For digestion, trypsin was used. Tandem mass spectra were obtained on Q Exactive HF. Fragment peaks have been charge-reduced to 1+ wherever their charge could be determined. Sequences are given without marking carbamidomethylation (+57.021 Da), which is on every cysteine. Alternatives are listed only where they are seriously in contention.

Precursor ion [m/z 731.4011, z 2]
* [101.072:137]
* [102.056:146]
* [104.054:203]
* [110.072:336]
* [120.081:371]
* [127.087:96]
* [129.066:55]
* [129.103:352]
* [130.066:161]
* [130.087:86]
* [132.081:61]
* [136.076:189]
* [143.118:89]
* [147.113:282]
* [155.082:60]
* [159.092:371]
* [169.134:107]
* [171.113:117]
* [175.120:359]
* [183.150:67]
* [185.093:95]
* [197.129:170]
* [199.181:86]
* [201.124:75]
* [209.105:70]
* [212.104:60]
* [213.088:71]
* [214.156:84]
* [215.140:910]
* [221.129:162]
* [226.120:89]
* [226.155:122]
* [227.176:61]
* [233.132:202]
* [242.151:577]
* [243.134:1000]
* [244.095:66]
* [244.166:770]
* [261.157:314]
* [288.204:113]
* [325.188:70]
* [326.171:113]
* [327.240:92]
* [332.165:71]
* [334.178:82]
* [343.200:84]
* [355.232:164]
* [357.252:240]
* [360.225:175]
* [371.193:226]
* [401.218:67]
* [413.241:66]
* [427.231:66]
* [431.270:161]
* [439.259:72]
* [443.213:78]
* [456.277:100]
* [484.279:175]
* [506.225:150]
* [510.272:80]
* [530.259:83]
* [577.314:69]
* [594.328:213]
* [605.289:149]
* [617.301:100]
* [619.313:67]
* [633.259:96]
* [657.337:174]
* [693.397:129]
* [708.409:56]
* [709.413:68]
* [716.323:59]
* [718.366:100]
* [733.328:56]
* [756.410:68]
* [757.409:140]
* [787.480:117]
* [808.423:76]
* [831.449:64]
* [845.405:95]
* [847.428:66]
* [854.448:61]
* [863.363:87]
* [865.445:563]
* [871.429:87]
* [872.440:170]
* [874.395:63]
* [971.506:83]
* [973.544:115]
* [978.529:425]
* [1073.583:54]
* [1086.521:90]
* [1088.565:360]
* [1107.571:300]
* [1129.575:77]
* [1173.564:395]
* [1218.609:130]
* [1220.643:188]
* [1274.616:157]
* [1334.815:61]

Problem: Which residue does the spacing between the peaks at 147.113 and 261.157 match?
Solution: The match is asparagine (N): gap 114.044, residue mass 114.043.

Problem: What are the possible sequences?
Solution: AGILEIGDVYAVNK
Certainty: confident, 99%

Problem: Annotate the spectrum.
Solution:
mz,ion
101.072,a2
102.056,Imm-E
129.066,b2
129.103,y1-H2O
130.087,y1-NH3
136.076,Imm-Y
147.113,y1
214.156,a3
242.151,b3
261.157,y2
327.240,a4
334.178,internal VYA
343.200,y3-NH3
355.232,b4
360.225,y3
413.241,internal GILE
484.279,b5
594.328,y5
693.397,y6
808.423,y7
847.428,y8-H2O
865.445,y8
978.529,y9
1107.571,y10

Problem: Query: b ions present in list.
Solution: b2, b3, b4 and b5.

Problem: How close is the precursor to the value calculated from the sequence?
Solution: Expected m/z 731.4010; deviation +0.1 ppm.

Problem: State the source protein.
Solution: GTPase (SRIMR7_12430, A0ABY3YYS7), residues 181 to 194.